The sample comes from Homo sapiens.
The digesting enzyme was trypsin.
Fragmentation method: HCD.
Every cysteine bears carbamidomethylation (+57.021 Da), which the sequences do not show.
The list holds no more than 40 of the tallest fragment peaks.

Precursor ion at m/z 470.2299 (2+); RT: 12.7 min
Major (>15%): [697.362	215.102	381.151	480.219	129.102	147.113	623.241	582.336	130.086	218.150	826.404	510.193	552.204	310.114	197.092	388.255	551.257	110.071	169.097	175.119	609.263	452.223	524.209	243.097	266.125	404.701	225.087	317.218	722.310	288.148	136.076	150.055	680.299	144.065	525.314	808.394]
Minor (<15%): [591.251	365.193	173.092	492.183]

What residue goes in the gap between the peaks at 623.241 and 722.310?
The spacing comes out at 99.069. That corresponds to valine (V), residue mass 99.068.

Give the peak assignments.
y1 +K	147.113
y2 +A	218.150
y3 +V	317.218
y4 +A	388.255
y5 +H	525.314
y6 +G	582.336
y7 +D	697.362
y8 +E	826.404
b2 +[Acetyl]-AE	243.097
b5 +DGH	552.204
b6 +A	623.241
b7 +V	722.310
y1-H2O	129.102
y1-NH3	130.086
y8-H2O	808.394
y8-H2O 2+	404.701
b2-H2O	225.087
a2	215.102
a5	524.209
internal-GHA	266.125
internal-DGH	310.114
internal-GHAV	365.193
internal-DGHA	381.151
imm H	110.071

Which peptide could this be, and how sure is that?
1) [Acetyl]-AEDGHAVAK, probability 99%

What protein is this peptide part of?
Lamin-B2 (LMNB2, Q03252), residues 187 to 195.

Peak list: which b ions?
b2, b5, b6 and b7.

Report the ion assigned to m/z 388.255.
m/z 388.255 is y4: the last 4 residues (AVAK), charge 1+.

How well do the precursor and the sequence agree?
Compared with the calculated m/z (470.2302), the error amounts to -0.5 ppm.